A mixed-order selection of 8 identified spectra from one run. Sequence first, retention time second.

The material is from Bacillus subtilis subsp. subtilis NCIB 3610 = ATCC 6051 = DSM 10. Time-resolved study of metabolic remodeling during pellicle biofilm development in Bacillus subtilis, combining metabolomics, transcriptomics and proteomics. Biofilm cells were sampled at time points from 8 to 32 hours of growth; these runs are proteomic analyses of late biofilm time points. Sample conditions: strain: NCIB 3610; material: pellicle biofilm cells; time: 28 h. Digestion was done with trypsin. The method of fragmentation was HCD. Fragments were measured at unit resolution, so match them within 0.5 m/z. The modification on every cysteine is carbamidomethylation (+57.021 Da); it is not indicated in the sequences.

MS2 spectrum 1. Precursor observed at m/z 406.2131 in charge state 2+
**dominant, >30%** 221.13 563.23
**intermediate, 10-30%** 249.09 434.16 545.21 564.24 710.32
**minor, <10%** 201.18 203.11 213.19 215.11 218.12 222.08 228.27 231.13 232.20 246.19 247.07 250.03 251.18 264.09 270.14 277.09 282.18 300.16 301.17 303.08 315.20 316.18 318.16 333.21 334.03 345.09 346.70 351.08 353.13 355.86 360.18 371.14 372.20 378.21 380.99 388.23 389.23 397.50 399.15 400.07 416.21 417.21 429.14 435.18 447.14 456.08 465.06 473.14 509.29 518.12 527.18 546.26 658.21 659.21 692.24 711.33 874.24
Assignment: TFETSVK (secure)
Peak labels:
| m/z | ion |
|---|---|
| 246.19 | y2 |
| 333.21 | y3 |
| 434.16 | y4 |
| 563.23 | y5 |
| 282.18 | y5^2+ |
| 710.32 | y6 |
| 355.86 | y6^2+ |
| 249.09 | b2 |
| 378.21 | b3 |
| 315.20 | y3-18 |
| 545.21 | y5-18 |
| 231.13 | b2-18 |
| 360.18 | b3-18 |
| 221.13 | a2 |
| 435.18 | y4 isotope |
| 564.24 | y5 isotope |
| 711.33 | y6 isotope |
Eluted at 21.5 min

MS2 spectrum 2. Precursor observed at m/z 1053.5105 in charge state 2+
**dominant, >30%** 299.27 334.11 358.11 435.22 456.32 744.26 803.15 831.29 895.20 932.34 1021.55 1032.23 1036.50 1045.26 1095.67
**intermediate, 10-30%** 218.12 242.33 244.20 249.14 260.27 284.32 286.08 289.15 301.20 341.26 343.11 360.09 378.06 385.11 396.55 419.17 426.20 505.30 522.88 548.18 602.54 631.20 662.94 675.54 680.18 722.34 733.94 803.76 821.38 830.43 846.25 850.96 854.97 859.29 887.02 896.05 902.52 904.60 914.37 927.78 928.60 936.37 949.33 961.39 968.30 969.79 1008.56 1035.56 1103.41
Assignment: VAYIGDGNNVAHSLM[Oxidation]IGCAK (secure)
Peak labels:
| m/z | ion |
|---|---|
| 218.12 | y2 |
| 378.06 | y3 |
| 435.22 | y4 |
| 548.18 | y5 |
| 895.20 | y8 |
| 1032.23 | y9 |
| 1103.41 | y10 |
| 744.26 | y14^2+ |
| 830.43 | y16^2+ |
| 887.02 | y17^2+ |
| 334.11 | b3 |
| 360.09 | y3-18 |
| 419.17 | a4 |
| 1045.26 | precursor-17^2+ |
Eluted at 38.6 min

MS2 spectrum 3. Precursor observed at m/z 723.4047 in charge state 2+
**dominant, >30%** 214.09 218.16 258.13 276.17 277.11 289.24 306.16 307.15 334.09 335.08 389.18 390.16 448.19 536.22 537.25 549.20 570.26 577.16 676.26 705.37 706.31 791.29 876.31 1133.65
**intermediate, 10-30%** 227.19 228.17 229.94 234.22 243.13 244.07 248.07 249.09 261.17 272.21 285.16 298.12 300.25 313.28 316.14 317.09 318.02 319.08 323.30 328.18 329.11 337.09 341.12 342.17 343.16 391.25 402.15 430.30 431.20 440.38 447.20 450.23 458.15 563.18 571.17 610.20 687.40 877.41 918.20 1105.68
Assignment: KVLNDPETFLAAK (secure)
Peak labels:
| m/z | ion |
|---|---|
| 218.16 | y2 |
| 289.24 | y3 |
| 402.15 | y4 |
| 549.20 | y5 |
| 390.16 | y7^2+ |
| 876.31 | y8 |
| 1105.68 | y10 |
| 228.17 | b2 |
| 341.12 | b3 |
| 570.26 | b5 |
| 334.09 | b6^2+ |
| 323.30 | b3-18 |
| 313.28 | a3 |
| 571.17 | b5 isotope |
| 877.41 | y8 isotope |
Eluted at 36.8 min

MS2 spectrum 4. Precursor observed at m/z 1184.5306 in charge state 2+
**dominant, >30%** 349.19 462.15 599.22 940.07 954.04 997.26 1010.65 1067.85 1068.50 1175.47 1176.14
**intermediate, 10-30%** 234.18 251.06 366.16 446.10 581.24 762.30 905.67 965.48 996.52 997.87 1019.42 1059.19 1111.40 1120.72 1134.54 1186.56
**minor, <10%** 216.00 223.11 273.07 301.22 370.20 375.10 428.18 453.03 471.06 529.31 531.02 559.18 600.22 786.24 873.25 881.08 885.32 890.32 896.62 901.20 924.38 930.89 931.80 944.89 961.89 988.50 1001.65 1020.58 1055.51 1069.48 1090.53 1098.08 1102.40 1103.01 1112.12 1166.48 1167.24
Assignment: GMADAISYRGPDDEQYHIDSK (secure)
Peak labels:
| m/z | ion |
|---|---|
| 234.18 | y2 |
| 349.19 | y3 |
| 462.15 | y4 |
| 599.22 | y5 |
| 762.30 | y6 |
| 890.32 | y7 |
| 1019.42 | y8 |
| 1134.54 | y9 |
| 905.67 | y15^2+ |
| 961.89 | y16^2+ |
| 997.26 | y17^2+ |
| 1090.53 | y19^2+ |
| 375.10 | b4 |
| 446.10 | b5 |
| 559.18 | b6 |
| 965.48 | b9 |
| 954.04 | b17^2+ |
| 1010.65 | b18^2+ |
| 1067.85 | b19^2+ |
| 1111.40 | b20^2+ |
| 216.00 | y2-18 |
| 581.24 | y5-18 |
| 988.50 | y17-18^2+ |
| 428.18 | b5-18 |
| 1102.40 | b11-17 |
| 1175.47 | precursor-18^2+ |
| 600.22 | y5 isotope |
| 1020.58 | y8 isotope |
Eluted at 32.5 min

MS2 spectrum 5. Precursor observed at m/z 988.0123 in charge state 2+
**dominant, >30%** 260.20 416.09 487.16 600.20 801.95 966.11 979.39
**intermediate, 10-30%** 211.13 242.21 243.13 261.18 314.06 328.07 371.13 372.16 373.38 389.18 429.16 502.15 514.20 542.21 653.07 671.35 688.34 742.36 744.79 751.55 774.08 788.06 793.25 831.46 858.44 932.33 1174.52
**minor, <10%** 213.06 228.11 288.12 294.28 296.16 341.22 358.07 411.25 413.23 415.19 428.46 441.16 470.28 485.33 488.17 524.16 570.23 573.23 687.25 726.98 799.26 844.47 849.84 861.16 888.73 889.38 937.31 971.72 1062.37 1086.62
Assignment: TPDDLEAFNRESLNLLK (secure)
Peak labels:
| m/z | ion |
|---|---|
| 260.20 | y2 |
| 1086.62 | y9 |
| 653.07 | y11^2+ |
| 774.08 | y13^2+ |
| 831.46 | y14^2+ |
| 314.06 | b3 |
| 429.16 | b4 |
| 542.21 | b5 |
| 671.35 | b6 |
| 742.36 | b7 |
| 889.38 | b8 |
| 688.34 | b12^2+ |
| 801.95 | b14^2+ |
| 858.44 | b15^2+ |
| 242.21 | y2-18 |
| 470.28 | y4-17 |
| 296.16 | b3-18 |
| 411.25 | b4-18 |
| 524.16 | b5-18 |
| 514.20 | a5 |
| 487.16 | y4 or y8^2+ |
| 979.39 | precursor-18^2+ |
Eluted at 48.3 min

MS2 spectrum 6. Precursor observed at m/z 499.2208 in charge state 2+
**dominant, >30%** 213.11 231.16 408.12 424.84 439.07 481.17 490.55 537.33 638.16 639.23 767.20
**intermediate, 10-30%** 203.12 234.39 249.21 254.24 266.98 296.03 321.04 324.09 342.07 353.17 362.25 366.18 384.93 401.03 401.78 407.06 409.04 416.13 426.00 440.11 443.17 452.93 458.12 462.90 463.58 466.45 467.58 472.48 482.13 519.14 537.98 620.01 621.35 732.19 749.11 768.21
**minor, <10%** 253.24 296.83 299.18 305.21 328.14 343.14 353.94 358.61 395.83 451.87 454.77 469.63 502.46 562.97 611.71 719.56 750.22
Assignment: ETETESSSK (secure)
Peak labels:
| m/z | ion |
|---|---|
| 321.04 | y3 |
| 408.12 | y4 |
| 537.33 | y5 |
| 638.16 | y6 |
| 767.20 | y7 |
| 231.16 | b2 |
| 213.11 | b2-18 |
| 342.07 | b3-18 |
| 443.17 | b4-18 |
| 203.12 | a2 |
| 490.55 | precursor-18^2+ |
| 409.04 | y4 isotope |
| 639.23 | y6 isotope |
| 768.21 | y7 isotope |
Eluted at 13.4 min

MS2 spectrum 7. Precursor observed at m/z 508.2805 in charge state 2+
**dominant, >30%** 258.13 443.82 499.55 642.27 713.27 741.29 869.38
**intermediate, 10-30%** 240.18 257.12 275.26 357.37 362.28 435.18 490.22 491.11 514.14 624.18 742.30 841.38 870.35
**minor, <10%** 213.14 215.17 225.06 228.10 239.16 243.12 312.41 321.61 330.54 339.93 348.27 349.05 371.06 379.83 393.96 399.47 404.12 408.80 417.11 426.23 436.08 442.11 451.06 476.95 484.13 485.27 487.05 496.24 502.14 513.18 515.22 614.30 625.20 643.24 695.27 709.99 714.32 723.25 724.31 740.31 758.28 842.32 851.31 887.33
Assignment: ELRDQVQK (secure)
Peak labels:
| m/z | ion |
|---|---|
| 275.26 | y2 |
| 502.14 | y4 |
| 443.82 | y7^2+ |
| 243.12 | b2 |
| 514.14 | b4 |
| 642.27 | b5 |
| 321.61 | b5^2+ |
| 741.29 | b6 |
| 869.38 | b7 |
| 257.12 | y2-18 |
| 485.27 | y4-17 |
| 225.06 | b2-18 |
| 496.24 | b4-18 |
| 624.18 | b5-18 |
| 723.25 | b6-18 |
| 851.31 | b7-18 |
| 215.17 | a2 |
| 841.38 | a7 |
| 258.13 | y2-17 or b4^2+ |
| 499.55 | precursor-18^2+ |
| 515.22 | b4 isotope |
| 643.24 | b5 isotope |
| 742.30 | b6 isotope |
| 870.35 | b7 isotope |
Eluted at 16.8 min

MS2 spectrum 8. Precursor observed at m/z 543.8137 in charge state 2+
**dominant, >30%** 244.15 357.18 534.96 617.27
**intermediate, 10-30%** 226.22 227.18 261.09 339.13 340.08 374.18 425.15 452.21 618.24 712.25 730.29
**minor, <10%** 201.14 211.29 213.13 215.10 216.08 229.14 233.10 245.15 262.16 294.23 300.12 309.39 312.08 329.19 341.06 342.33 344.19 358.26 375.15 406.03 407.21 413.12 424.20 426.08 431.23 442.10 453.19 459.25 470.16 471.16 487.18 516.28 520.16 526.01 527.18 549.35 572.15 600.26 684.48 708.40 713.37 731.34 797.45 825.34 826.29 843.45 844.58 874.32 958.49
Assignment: QDLIPYLPK (probable)
Peak labels:
| m/z | ion |
|---|---|
| 244.15 | y2 |
| 357.18 | y3 |
| 520.16 | y4 |
| 261.09 | y4^2+ |
| 617.27 | y5 |
| 309.39 | y5^2+ |
| 843.45 | y7 |
| 958.49 | y8 |
| 470.16 | b4 |
| 600.26 | y5-17 |
| 340.08 | b3-17 |
| 452.21 | b4-18 |
| 712.25 | b6-18 |
| 825.34 | b7-18 |
| 216.08 | a2 |
| 329.19 | a3 |
| 339.13 | b3-18 or y3-18 |
| 730.29 | b6 or y6 |
| 534.96 | precursor-18^2+ |
| 358.26 | y3 isotope |
| 618.24 | y5 isotope |
| 844.58 | y7 isotope |
Eluted at 46.3 min